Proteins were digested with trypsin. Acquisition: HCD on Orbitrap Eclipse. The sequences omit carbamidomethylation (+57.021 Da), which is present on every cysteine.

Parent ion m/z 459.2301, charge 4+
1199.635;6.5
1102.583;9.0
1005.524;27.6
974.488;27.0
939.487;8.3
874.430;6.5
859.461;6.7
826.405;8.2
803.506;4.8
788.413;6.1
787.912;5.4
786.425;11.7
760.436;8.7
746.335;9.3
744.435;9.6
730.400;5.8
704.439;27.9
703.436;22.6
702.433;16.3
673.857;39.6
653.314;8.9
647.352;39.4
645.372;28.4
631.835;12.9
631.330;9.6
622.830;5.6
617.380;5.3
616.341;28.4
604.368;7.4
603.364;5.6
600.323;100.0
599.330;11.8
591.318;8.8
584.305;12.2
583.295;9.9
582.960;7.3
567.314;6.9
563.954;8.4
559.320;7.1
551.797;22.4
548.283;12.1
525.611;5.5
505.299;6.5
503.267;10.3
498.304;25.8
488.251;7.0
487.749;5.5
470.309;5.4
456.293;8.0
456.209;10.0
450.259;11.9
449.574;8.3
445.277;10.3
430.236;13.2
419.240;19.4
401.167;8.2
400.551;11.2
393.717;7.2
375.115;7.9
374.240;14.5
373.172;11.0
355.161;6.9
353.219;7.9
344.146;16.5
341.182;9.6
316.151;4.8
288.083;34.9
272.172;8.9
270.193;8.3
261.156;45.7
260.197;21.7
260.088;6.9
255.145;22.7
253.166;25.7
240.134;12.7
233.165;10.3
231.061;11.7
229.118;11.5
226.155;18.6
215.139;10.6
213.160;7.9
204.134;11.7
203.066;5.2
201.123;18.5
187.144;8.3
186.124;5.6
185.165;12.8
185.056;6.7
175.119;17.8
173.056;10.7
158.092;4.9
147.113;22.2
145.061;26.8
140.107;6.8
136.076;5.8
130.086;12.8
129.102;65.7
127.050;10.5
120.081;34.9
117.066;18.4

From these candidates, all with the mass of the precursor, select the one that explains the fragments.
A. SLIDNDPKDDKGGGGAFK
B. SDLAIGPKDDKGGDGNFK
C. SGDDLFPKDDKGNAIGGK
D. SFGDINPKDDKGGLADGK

C fits best. Matched b and y ion counts: 4 for A, 4 for B, 27 for C and 3 for D.

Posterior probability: 99%
Ions assigned: a2 (117.066), immonium F (120.081), b2-H2O (127.050), y1-H2O (129.102), y1-NH3 (130.086), b2 (145.061), y1 (147.113), y2-H2O (186.124), y2 (204.134), b3 (260.088), y3 (261.156), int(GDD) (288.083), int(PKD) (341.182), int(DDL) (344.146), y4 (374.240), b4 (375.115), y12+++ (400.551), int(GDDL) (401.167), y9++ (430.236), y5 (445.277), y13+++ (449.574), int(PKDD) (456.209), y10++ (487.749), int(FPKD) (488.251), y15+++ (525.611), y11++ (551.797), y6 (559.320), y16+++ (563.954), y17+++ (582.960), y17+++ isotope (583.295), int(PKDDK) (584.305), y12-H2O++ (591.318), y12++ (600.323), y7 (616.341), y13++ (673.857), y14++ (730.400), y8 (744.435), y15++ (787.912), y15++ isotope (788.413), y9 (859.461), y10 (974.488), y11 (1102.583), y12 (1199.635)
Likely also present: LRVEFPR (2+), giving y1 (175.119), b2 (270.193), y2 (272.172), y3 (419.240), b4 (498.304), y4 (548.283), b5 (645.372), y5 (647.352)